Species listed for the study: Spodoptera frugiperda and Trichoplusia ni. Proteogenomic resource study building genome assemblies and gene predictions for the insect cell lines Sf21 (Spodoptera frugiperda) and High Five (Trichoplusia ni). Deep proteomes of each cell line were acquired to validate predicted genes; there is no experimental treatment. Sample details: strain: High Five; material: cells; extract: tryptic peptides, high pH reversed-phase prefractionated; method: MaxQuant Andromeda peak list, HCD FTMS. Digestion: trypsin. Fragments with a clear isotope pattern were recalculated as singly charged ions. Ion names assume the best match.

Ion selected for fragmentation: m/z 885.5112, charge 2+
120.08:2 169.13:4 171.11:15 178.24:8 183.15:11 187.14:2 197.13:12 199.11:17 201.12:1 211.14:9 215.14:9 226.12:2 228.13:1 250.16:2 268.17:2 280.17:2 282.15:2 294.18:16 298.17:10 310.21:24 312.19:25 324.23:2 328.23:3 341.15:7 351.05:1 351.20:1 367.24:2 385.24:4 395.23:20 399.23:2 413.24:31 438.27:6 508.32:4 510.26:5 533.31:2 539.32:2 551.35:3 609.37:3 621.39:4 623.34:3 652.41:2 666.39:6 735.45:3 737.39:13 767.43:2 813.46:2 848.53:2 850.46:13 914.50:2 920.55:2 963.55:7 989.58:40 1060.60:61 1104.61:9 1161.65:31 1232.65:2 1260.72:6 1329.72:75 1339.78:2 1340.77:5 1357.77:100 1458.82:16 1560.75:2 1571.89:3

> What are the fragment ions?
y_12 at 1357.77, y_9 at 1060.60, y_10 at 1161.65, b_4 at 413.24, b_3 at 312.19, y_3 at 395.23, b_2 at 199.11, b_3-H2O at 294.18, y_13 at 1458.82, a_2 at 171.11, y_7 at 850.46, y_6 at 737.39, int. PV at 197.13, int. PI-CO at 183.15, int. TPV at 298.17, int. PI at 211.14, int. IT at 215.14, y_8 at 963.55, int. PILN at 438.27, y_11 at 1260.72, int. PILNID at 666.39, y_4 at 510.26, y_12-NH3 at 1340.77, a_4 at 385.24, int. PITPV at 508.32, int. PV-CO at 169.13, int. PVTPIL at 621.39, b_6 at 609.37, int. PILNI at 551.35, y_5 at 623.34, y_14 at 1571.89, int. IT-CO at 187.14, imm(F) at 120.08, b_9 at 920.55, y_12-H2O at 1339.78, int. TPVT at 399.23, int. PIL at 324.23, int. TPV-H2O at 280.17, int. LN at 228.13, int. VT at 201.12

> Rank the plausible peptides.
TPITPVTPILNIDFTK - fairly confident, 90%